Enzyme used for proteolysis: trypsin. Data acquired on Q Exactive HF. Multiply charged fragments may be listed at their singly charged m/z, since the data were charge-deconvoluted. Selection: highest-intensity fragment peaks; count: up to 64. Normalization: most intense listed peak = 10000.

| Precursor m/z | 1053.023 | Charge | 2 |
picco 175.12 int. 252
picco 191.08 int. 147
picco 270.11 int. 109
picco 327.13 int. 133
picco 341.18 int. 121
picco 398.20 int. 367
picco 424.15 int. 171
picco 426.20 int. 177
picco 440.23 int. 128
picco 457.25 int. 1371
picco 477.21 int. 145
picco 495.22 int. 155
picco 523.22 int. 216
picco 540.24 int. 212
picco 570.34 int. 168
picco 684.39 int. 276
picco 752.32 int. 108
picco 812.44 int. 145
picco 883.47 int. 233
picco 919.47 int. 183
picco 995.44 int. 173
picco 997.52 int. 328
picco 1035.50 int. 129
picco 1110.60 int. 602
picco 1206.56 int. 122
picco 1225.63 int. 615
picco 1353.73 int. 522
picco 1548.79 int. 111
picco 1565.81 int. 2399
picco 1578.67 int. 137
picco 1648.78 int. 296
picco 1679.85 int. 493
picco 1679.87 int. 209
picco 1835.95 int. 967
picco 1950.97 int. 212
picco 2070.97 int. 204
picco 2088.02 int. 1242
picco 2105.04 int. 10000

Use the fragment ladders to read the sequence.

Converting the precursor at m/z 1053.023 (2+) to neutral mass gives 2104.031 Da.

y-ion series, C-terminus onward, starting at 19.018 (water plus a proton):
y1 175.12: +156.10 = R
y? 457.25: +282.13 = a stretch that the mass alone does not identify
y? 570.34: +113.09 = L/I
y? 684.39: +114.05 = N
y? 812.44: +128.05 = Q
y? 883.47: +71.03 = A
y? 997.52: +114.05 = N
y? 1110.60: +113.08 = L/I
y? 1225.63: +115.03 = D
y? 1353.73: +128.10 = K
y? 1565.81: +212.08 = possibly D + P
y? 1679.85: +114.04 = N
y? 1835.95: +156.10 = possibly R, or G + V
y? 1950.97: +115.02 = a mass that would fit D
Taking the last y ion from MH+ leaves 154.07 = possibly G + P

b series from the N-terminal end, starting value H+ (1.007):
b? 270.11: +269.10 = a stretch that the mass alone does not identify
b? 327.13: +57.02 = G
b? 426.20: +99.07 = V
b? 540.24: +114.04 = N
b? 752.32: +212.08 = possibly D + P
b? 995.44: +243.12 = possibly D + K, or G + W, or R + S
b? 1648.78: +653.34 = a stretch that the mass alone does not identify

These singly charged ions give only part of the sequence: {154.07}{115.02}GVN{212.08}KDLNAQNL{282.13}R. L = Leu or Ile.

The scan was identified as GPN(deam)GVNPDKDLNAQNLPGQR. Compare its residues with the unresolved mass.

GP accounts for the 154.07 gap (calc. 154.074).
N(deam) accounts for the 115.02 gap (calc. 115.027).
PD accounts for the 212.08 gap (calc. 212.080).
PGQ accounts for the 282.13 gap (calc. 282.133).
Calculated mass 2104.030 Da; observed 2104.031 Da.

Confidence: almost certain
Fragment ions:
2105.04: parent
1565.81: y14
457.25: y4
1835.95: y17
1225.63: y11
1110.60: y10
1353.73: y12
1679.85: y15
398.20: a5
997.52: y9
1648.78: b16
684.39: y6
175.12: y1
883.47: y8
523.22: b6-NH3
540.24: b6
1950.97: y18
426.20: b5
995.44: b10
570.34: y5
812.44: y7
327.13: b4
440.23: y4-NH3
341.18: int PDK
1548.79: y14-NH3
270.11: b3
752.32: b8